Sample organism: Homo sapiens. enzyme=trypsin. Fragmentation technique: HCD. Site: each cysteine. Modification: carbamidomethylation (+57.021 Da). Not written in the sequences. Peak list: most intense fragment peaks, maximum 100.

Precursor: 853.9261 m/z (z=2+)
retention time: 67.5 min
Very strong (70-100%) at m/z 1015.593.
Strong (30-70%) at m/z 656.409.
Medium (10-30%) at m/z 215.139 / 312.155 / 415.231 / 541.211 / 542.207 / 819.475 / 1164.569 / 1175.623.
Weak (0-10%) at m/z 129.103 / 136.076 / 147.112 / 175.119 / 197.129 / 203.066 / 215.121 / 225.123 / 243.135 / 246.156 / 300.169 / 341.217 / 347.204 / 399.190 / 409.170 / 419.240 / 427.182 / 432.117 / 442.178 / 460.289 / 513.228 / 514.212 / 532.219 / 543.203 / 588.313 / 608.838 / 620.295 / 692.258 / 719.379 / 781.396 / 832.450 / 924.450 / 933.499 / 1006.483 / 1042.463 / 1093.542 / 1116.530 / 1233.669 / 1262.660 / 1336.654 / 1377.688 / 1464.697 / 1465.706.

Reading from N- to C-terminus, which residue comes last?
Arginine (R).

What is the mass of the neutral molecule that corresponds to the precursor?
The neutral mass is 1705.838 Da, from (m/z − 1.00728) × 2.

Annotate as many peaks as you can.
175.12: y_1 +R, 246.16: y_2 +A, 347.20: y_3 +T, 460.29: y_4 +I, 656.41: y_6 +PV, 819.48: y_7 +Y, 1015.59: y_9 +PV, 1175.62: y_10 +C, 588.31: y_10 2+, 1262.66: y_11 +S, 1377.69: y_12 +D, 1464.70: y_13 +S, 243.14: b_2 +EI, 532.22: b_5 +SDS, 692.26: b_6 +C, 225.12: b_2-H2O, 312.16: b_3-H2O, 427.18: b_4-H2O, 514.21: b_5-H2O, 215.14: a_2, 197.13: PV internal, 203.07: SD internal, 136.08: imm(Y), 1465.71: y_13 M+1

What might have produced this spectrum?
EISDSCPVYPVITAR (0.99)